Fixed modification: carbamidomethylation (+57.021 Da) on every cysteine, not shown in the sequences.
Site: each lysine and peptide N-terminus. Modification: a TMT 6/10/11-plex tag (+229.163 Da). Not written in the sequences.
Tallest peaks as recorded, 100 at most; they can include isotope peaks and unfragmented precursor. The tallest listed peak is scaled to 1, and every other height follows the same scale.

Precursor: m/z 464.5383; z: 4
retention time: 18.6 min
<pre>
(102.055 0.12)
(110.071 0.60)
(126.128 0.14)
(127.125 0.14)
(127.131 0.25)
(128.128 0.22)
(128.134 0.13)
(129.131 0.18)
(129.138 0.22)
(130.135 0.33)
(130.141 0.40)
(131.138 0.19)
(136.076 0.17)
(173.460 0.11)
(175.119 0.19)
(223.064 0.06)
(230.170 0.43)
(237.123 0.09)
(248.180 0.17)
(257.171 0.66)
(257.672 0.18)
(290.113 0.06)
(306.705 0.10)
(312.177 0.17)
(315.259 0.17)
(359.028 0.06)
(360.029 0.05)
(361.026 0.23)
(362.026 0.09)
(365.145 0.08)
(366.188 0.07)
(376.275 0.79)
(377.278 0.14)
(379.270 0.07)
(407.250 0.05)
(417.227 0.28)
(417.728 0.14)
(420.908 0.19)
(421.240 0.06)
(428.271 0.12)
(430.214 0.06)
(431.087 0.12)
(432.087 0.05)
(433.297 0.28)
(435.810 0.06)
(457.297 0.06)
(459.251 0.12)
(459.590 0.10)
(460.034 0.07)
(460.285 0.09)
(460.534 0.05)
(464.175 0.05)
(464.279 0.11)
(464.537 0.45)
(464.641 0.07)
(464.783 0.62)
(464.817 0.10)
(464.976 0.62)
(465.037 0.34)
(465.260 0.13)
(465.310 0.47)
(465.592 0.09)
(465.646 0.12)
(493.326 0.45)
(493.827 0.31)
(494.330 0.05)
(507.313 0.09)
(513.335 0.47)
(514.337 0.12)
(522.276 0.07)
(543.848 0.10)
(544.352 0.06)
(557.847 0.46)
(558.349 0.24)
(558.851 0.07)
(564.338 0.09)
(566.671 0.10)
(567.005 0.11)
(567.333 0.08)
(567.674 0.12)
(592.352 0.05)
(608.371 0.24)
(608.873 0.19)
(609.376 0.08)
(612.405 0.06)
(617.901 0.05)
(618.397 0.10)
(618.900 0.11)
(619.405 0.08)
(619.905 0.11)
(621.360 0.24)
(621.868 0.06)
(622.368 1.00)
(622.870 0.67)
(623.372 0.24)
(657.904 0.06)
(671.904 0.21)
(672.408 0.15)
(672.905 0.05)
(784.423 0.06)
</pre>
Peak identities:
ion	m/z
b7++	622.368
y1	376.275
b7++ M+1	622.870
y2++	257.171
imm(H)	110.071
y2	513.335
b6++	557.847
b5++	493.326
parent++++	464.537
tag ion	230.170
reporter	130.141
reporter	130.135
b5++ M+1	493.827
reporter	127.131
b7++ M+2	623.372
b6++ M+1	558.349
reporter	128.128
reporter	129.138
b8++	671.904
reporter	131.138
reporter	129.131
y2++ M+1	257.672
b8++ M+1	672.408
reporter	127.125
reporter	126.128
y1 M+1	377.278
reporter	128.134
imm(E)	102.055
y2 M+1	514.337
y3++	306.705
parent-NH3++++	460.285
b3++	379.270
b6++ M+2	558.851
parent-H2O++++	460.034
y3	612.405
b4++	435.810
parent-NH3++++ M+1	460.534
b5++ M+2	494.330
b8++ M+2	672.905
Best hit: VKALDEEVHK
Confidence in the match: 99%
Molecular formula: C75[13C]12H146N17[15N]3O23
Theoretical neutral mass: 1854.1183 Da
Precursor error: +3.1 ppm
Backbone bonds with an ion: 7 of 9
Taxon: Homo sapiens
Neutral mass: 1854.124 Da
Order taken from the database: V1-A3

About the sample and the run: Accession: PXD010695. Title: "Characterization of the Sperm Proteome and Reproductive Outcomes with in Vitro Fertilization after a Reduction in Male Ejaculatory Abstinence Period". Derived from Homo sapiens. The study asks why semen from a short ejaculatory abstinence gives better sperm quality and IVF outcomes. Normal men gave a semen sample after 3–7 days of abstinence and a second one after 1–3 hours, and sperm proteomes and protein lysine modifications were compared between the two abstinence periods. Sample conditions: material: sperm from semen; clinical group: normal. The proteins were cleaved with trypsin. Fragmentation was carried out by HCD, with Orbitrap Fusion as the instrument.